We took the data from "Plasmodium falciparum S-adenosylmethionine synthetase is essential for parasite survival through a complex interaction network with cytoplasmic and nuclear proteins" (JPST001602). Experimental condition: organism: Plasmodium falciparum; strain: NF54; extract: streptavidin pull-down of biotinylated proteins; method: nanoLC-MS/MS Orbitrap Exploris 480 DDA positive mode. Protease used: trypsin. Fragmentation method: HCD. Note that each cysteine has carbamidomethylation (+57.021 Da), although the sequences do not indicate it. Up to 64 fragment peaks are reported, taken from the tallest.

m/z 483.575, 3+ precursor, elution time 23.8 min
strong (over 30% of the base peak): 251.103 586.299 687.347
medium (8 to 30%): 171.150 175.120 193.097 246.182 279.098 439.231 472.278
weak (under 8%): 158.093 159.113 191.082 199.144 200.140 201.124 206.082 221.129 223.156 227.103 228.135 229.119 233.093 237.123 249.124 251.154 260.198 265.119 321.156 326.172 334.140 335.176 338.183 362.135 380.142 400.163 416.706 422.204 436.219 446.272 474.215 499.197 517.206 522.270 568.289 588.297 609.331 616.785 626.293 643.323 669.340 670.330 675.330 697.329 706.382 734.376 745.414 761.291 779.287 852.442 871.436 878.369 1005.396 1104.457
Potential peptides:
1. VVESYHFDPEVK: highly likely
Formula: C67H97N15O21
Intensity explained: 15%
Bonds covered: 6 of 11
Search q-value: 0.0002
Peaks accounted for:
171.15 → a2
199.14 → b2
246.18 → y2
436.22 → y7++
472.28 → y4
616.79 → y10-H2O++
675.33 → y11++
697.33 → b6-H2O
734.38 → y6
871.44 → y7